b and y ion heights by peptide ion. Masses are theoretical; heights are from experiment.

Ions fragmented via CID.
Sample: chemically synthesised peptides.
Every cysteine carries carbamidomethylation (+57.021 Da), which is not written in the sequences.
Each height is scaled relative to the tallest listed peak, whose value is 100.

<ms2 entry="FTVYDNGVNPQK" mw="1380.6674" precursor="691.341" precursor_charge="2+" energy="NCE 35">
<mz_array>249.123 275.171 348.192 372.224 378.704 486.267 511.255 517.749 567.283 585.336 617.807 626.282 642.357 740.325 756.400 797.346 871.427 896.415 1010.458 1034.490 1107.510 1133.559 1234.606 1235.569</mz_array>
<intensity_array>8 2 4 51 2 55 6 6 52 8 5 16 23 5 35 3 59 14 31 100 1 41 3 11</intensity_array>
<ion>"b2" "y2" "b3" "y3" "y7++" "y4" "b4" "y9++" "y10++" "y5" "y11++" "b5" "y6" "b6" "y7" "b7" "y8" "b8" "b9" "y9" "b10" "y10" "y11" "b11"</ion>
</ms2>

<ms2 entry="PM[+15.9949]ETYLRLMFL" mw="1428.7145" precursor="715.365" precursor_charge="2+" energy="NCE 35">
<mz_array>245.095 279.170 374.138 410.211 454.221 475.186 510.763 523.295 528.799 576.283 593.320 638.249 649.817 666.838 679.396 751.333 792.480 907.434 955.543 1020.518 1056.591 1151.559 1185.634 1298.627 1332.669</mz_array>
<intensity_array>16 24 15 4 18 8 30 3 4 83 8 7 100 5 38 7 25 24 22 19 25 46 46 2 5</intensity_array>
<ion>"b2" "y2" "b3" "y3" "b7++" "b4" "b8++" "y4" "y8++" "b9++" "y9++" "b5" "b10++" "y10++" "y5" "b6" "y6" "b7" "y7" "b8" "y8" "b9" "y9" "b10" "y10"</ion>
</ms2>

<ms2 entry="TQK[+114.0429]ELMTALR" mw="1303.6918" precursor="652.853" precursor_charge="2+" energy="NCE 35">
<mz_array>230.114 288.203 352.710 357.693 359.240 417.231 423.213 460.288 472.251 473.737 509.255 538.300 565.797 591.328 601.294 602.329 704.412 714.378 833.455 845.419 946.466 1017.503 1075.593 1130.587</mz_array>
<intensity_array>16 12 2 3 23 3 1 71 51 1 1 85 6 67 22 15 55 21 100 25 13 9 92 19</intensity_array>
<ion>"b2" "y2" "y6++" "b5++" "y3" "y7++" "b6++" "y4" "b3" "b7++" "b8++" "y8++" "b9++" "y5" "b4" "y9++" "y6" "b5" "y7" "b6" "b7" "b8" "y8" "b9"</ion>
</ms2>

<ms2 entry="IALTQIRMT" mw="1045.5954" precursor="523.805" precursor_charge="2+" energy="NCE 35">
<mz_array>185.128 251.106 298.213 324.679 375.202 399.260 407.207 431.744 464.276 467.263 520.291 527.319 640.403 648.350 749.397 796.504 862.482 927.544 933.519</mz_array>
<intensity_array>31 18 20 4 6 51 67 71 100 12 2 2 24 65 96 57 88 22 16</intensity_array>
<ion>"b2" "y2" "b3" "y5++" "y6++" "b4" "y3" "y7++" "b8++" "y8++" "y4" "b5" "b6" "y5" "y6" "b7" "y7" "b8" "y8"</ion>
</ms2>

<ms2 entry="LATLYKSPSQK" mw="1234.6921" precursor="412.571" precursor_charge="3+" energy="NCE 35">
<mz_array>185.128 230.132 273.648 286.176 345.713 362.203 389.229 419.227 459.256 475.769 526.293 546.288 561.811 562.324</mz_array>
<intensity_array>9 3 6 2 13 2 2 4 5 6 100 5 18 14</intensity_array>
<ion>"b2" "y4++" "y5++" "b3" "b6++" "y3" "b7++" "y7++" "y4" "y8++" "y9++" "y5" "y10++" "b5"</ion>
</ms2>

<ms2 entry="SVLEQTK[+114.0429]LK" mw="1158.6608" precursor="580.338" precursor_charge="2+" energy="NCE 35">
<mz_array>187.108 260.197 300.192 366.224 429.234 430.745 487.287 502.335 507.285 536.822 557.293 603.382 658.341 731.441 860.484 900.479 973.568 1013.563</mz_array>
<intensity_array>7 8 8 2 7 3 100 14 4 6 8 19 4 27 28 8 25 10</intensity_array>
<ion>"b2" "y2" "b3" "y5++" "b4" "y6++" "y7++" "y3" "b8++" "y8++" "b5" "y4" "b6" "y5" "y6" "b7" "y7" "b8"</ion>
</ms2>

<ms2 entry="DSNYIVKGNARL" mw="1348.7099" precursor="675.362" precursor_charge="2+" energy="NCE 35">
<mz_array>288.203 317.109 329.703 359.240 379.238 435.780 439.224 473.283 480.173 517.311 530.305 531.764 574.333 593.257 609.815 617.849 658.399 692.325 757.468 870.552 877.441 991.484 1033.615</mz_array>
<intensity_array>2 10 1 2 2 6 1 9 39 17 89 23 19 19 19 93 65 10 100 54 4 2 8</intensity_array>
<ion>"y2" "b3" "y6++" "y3" "y7++" "y8++" "b8++" "y4" "b4" "y9++" "y5" "b10++" "y10++" "b5" "b11++" "y11++" "y6" "b6" "y7" "y8" "b8" "b9" "y9"</ion>
</ms2>

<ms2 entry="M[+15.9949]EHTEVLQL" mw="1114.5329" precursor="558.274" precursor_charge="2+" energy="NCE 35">
<mz_array>260.160 373.245 428.697 484.756 492.726 644.234 743.303 856.387 984.445</mz_array>
<intensity_array>6 5 18 2 100 2 18 20 4</intensity_array>
<ion>"y2" "y3" "b7++" "y8++" "b8++" "b5" "b6" "b7" "b8"</ion>
</ms2>

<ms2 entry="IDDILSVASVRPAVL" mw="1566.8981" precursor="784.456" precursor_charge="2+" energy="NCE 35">
<mz_array>344.145 371.235 399.260 456.287 457.229 499.803 555.361 556.345 570.313 585.330 633.856 654.430 657.345 669.375 670.401 718.909 727.914 741.462 756.414 812.499 827.451 911.567 914.483 998.599 1013.551 1111.683 1169.652 1224.767 1337.742 1436.811</mz_array>
<intensity_array>6 2 45 1 8 6 94 25 12 7 6 23 9 10 19 35 25 57 87 61 12 11 4 23 13 10 100 2 1 2</intensity_array>
<ion>"b3" "y7++" "y4" "y9++" "b4" "y10++" "y5" "y11++" "b5" "b11++" "b12++" "y6" "b6" "b13++" "y13++" "b14++" "y14++" "y7" "b7" "y8" "b8" "y9" "b9" "y10" "b10" "y11" "b11" "y12" "b13" "b14"</ion>
</ms2>

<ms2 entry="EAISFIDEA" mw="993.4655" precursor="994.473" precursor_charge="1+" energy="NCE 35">
<mz_array>314.171 334.124 401.203 447.209 548.271 594.277 661.356 681.309 776.383 794.393 905.425</mz_array>
<intensity_array>5 1 3 8 39 15 57 35 48 20 100</intensity_array>
<ion>"b3" "y3" "b4" "y4" "b5" "y5" "b6" "y6" "b7" "y7" "b8"</ion>
</ms2>

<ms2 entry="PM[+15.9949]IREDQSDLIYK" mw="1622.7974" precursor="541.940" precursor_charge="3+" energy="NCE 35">
<mz_array>245.095 257.644 310.176 322.165 326.189 358.180 369.705 379.679 423.260 433.735 443.708 487.224 491.248 514.281 536.344 544.737 555.769 601.280 633.820 643.323 651.371 657.822 690.362 738.403 739.353 758.350 763.880 866.462 886.409 1088.468 1201.552</mz_array>
<intensity_array>26 4 39 4 17 26 9 78 22 57 43 22 35 74 26 17 9 100 17 13 17 26 91 39 22 9 57 96 4 4 9</intensity_array>
<ion>"b2" "b4++" "y2" "b5++" "y5++" "b3" "y6++" "b6++" "y3" "y7++" "b7++" "b8++" "y8++" "b4" "y4" "b9++" "y9++" "b10++" "y10++" "b5" "y5" "b11++" "y11++" "y6" "b12++" "b6" "y12++" "y7" "b7" "b9" "b10"</ion>
</ms2>

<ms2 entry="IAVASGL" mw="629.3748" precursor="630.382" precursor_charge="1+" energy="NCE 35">
<mz_array>185.128 189.123 276.155 284.197 347.193 355.234 442.266 446.261 499.287 517.298</mz_array>
<intensity_array>4 5 13 30 53 60 63 71 100 10</intensity_array>
<ion>"b2" "y2" "y3" "b3" "y4" "b4" "b5" "y5" "b6" "y6"</ion>
</ms2>

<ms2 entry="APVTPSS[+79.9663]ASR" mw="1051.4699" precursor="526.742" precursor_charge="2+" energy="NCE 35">
<mz_array>169.097 175.119 262.151 268.166 294.113 333.188 342.639 369.213 393.163 442.697 466.266 491.224 500.186 587.219 684.271 785.319 791.333 878.366 884.387</mz_array>
<intensity_array>11 7 4 21 2 10 18 45 7 22 2 40 10 18 100 57 2 3 14</intensity_array>
<ion>"b2" "y1" "y2" "b3" "y5++" "y3" "y6++" "b4" "y7++" "y8++" "b5" "y9++" "y4" "y5" "y6" "y7" "b8" "b9" "y8"</ion>
</ms2>